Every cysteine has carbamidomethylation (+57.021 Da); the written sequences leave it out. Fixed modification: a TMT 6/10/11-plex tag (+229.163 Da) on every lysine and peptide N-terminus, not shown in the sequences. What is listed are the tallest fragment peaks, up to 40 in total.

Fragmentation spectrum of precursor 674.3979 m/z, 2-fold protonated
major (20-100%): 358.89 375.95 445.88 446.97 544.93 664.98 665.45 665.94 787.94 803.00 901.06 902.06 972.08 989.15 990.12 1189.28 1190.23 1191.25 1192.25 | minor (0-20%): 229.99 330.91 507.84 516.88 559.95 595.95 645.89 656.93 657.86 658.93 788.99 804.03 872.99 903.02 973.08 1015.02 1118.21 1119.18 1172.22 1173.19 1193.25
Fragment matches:
375.95 → y1 +K
446.97 → y2 +A
559.95 → y3 +L
803.00 → y5 +EN
989.15 → y7 +SV
358.89 → b1 +E
445.88 → b2 +S
544.93 → b3 +V
787.94 → b5 +EN
901.06 → b6 +L
972.08 → b7 +A
330.91 → a1
516.88 → a3
872.99 → a6
656.93 → y4-NH3 or b4-NH3
665.45 → parent-H2O^2
788.99 → b5 iso1
804.03 → y5 iso1
973.08 → b7 iso1
990.12 → y7 iso1
Top hit: ESVENLAK [fairly confident, 90%]
Chemical formula: C53[13C]8H104N12[15N]2O19
Intensity explained: 54%
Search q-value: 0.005
Source protein: Nidogen-1 (NID1, P14543)
Residues: 244-251
Taxon: Homo sapiens
Measured neutral mass: 1346.781 Da
Order not fixed by the main ion series: E4-N5

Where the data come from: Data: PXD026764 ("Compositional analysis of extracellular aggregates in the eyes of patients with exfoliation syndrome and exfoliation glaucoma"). Sample species: Homo sapiens. Capsules decellularized, lysed in SDS, S-trap trypsin digestion, TMT 11-plex labeling, pH 9 reversed-phase step elution by ACN percentage, then low-pH C18 nanoLC on Orbitrap Fusion with MS3 reporter detection. Protease: trypsin. Note that the data were acquired on Orbitrap Fusion with CID fragmentation. Fragments were measured at unit resolution, so match them within 0.5 m/z.